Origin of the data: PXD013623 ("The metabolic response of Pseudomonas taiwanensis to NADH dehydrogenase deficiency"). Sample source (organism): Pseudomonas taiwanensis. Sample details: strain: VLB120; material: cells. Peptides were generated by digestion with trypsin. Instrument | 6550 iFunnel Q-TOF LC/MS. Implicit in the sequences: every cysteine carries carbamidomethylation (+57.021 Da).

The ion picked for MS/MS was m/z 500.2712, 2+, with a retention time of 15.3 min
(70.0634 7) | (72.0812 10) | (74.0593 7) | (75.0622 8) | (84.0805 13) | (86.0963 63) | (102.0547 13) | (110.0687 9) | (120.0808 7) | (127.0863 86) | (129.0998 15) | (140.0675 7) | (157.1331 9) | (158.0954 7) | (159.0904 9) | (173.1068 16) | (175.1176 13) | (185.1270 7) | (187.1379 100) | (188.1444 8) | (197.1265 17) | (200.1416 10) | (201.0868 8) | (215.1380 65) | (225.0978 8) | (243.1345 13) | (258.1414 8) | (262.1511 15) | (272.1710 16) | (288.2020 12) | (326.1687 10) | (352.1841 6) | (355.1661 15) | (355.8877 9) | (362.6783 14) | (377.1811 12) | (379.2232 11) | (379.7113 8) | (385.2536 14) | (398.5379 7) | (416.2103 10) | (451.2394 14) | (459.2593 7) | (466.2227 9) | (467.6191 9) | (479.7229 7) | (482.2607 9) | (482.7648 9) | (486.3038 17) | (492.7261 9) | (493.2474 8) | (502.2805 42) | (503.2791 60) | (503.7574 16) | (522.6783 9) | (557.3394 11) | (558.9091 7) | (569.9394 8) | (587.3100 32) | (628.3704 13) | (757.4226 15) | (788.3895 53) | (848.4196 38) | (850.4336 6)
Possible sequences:
* ELEAATIPR (confident, 99%)
Mods: none
Formula: C43H74N12O15
Bond coverage: 7 of 8
Observed mass: 998.528 Da
Annotation:
215.1380,a2
86.0963,immonium L/I
486.3038,y4
272.1710,y2
757.4226,y7
385.2536,y3
175.1176,y1
628.3704,y6
102.0547,a1
243.1345,b2
557.3394,y5
74.0593,immonium T
158.0954,y1-NH3
70.0634,immonium P